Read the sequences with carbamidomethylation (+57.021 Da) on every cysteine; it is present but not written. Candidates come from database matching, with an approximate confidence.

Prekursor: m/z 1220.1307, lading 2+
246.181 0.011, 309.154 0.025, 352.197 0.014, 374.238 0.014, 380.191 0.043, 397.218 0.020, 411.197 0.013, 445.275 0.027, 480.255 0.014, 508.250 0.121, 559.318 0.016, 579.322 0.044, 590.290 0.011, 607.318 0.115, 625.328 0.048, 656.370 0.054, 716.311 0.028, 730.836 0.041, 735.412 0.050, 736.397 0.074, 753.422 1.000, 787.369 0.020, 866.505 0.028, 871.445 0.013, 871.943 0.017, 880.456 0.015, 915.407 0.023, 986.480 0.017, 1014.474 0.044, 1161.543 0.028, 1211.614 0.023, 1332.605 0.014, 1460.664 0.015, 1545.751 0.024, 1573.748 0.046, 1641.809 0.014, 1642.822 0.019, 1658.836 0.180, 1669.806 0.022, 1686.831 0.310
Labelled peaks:
753.422: y7
1686.831: b15
1658.836: a15
508.250: int PPNAQ
607.318: int PPNAQV
736.397: y7-NH3
656.370: y6
1573.748: b14
1014.474: b9
380.191: int PPNA
730.836: b13++
1161.543: b10
866.505: y8
716.311: b6
445.275: y4
309.154: int PPN
1545.751: a14
915.407: b8
1211.614: prec-NH3++
1669.806: b15-NH3
986.480: a9
559.318: y5
1460.664: b13
1332.605: b12
374.238: y3
411.197: int PNAQ
246.181: y2
Possible identities: {"RAACQEAQVFGNQLIPPNAQVK": "99%"}
Mods: only the fixed ones
Chemical formula: C105H171N33O32S
Monoisotopic mass: 2438.2489 Da
Error: -0.8 ppm
Bond coverage: 13 of 21
Protein: Acylglycerol kinase, mitochondrial (AGK, Q53H12)
Position in protein: 40-61
Protein's organism: Homo sapiens

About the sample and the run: Species: Homo sapiens. The sample: strain: HEK293; material: cells; extract: total proteome; method: SILAC labelling; fraction: 09. Digested with trypsin. The experiment used HCD for fragmentation.